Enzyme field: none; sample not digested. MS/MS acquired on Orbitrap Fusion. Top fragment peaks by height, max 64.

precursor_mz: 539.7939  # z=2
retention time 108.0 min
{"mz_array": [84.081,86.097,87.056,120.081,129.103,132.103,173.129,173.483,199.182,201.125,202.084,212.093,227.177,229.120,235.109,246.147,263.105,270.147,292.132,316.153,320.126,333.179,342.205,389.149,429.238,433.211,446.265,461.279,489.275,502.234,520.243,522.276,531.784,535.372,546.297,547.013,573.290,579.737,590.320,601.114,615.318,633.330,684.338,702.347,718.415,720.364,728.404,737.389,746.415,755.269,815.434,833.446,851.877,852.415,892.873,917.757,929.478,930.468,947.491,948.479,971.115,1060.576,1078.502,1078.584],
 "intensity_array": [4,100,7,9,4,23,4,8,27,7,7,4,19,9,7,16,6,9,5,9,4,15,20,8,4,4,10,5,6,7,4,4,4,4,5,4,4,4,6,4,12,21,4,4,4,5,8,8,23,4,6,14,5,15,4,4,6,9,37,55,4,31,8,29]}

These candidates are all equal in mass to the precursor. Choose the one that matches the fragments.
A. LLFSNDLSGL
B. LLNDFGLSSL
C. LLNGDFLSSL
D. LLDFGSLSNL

Answer D: LLDFGSLSNL.

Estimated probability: 0.99
Explained peaks:
86.097,L/I immonium
87.056,N immonium
120.081,F immonium
132.103,y_1
173.129,internal SL-CO
199.182,a_2
201.125,internal SL
202.084,internal SN
227.177,b_2
229.120,y_2-NH3
235.109,internal DF-CO
246.147,y_2
263.105,internal DF
292.132,internal FGS
316.153,y_3-NH3
320.126,internal DFG
333.179,y_3
342.205,b_3
429.238,y_4-NH3
433.211,internal LDFG
446.265,y_4
461.279,a_4
489.275,b_4
546.297,b_5
573.290,y_6-NH3
590.320,y_6
615.318,b_6-H2O
633.330,b_6
718.415,a_7
720.364,y_7-NH3
728.404,b_7-H2O
737.389,y_7
746.415,b_7
815.434,b_8-H2O
833.446,b_8
852.415,y_8
929.478,b_9-H2O
930.468,b_9-NH3
947.491,b_9
948.479,y_9-NH3
1078.584,precursor